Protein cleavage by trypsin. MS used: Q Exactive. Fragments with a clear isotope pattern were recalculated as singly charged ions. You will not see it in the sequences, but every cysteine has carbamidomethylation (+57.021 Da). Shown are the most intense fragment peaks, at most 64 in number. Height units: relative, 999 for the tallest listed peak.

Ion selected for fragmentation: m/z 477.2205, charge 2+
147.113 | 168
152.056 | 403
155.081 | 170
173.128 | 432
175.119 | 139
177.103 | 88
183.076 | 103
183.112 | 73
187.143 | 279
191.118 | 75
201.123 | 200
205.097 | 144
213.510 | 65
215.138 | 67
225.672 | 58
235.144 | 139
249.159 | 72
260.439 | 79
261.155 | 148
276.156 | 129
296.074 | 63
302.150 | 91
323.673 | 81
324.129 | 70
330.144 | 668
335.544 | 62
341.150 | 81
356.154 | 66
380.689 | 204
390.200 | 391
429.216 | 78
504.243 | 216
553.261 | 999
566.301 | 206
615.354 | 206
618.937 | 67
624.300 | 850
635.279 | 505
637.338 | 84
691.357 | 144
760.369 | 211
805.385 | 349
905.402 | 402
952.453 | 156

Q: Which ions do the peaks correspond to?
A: 147.11 is y1 +K, 276.16 is y2 +E, 390.20 is y3 +N, 553.26 is y4 +Y, 624.30 is y5 +A, 183.08 is b2 +(pyro)-QA, 330.14 is b3 +F, 155.08 is a2, 302.15 is a3

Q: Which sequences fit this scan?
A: {"(pyro)-QAFAYNEK": "99%"}

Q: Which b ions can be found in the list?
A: b2 and b3.

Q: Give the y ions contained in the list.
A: y1, y2, y3, y4 and y5.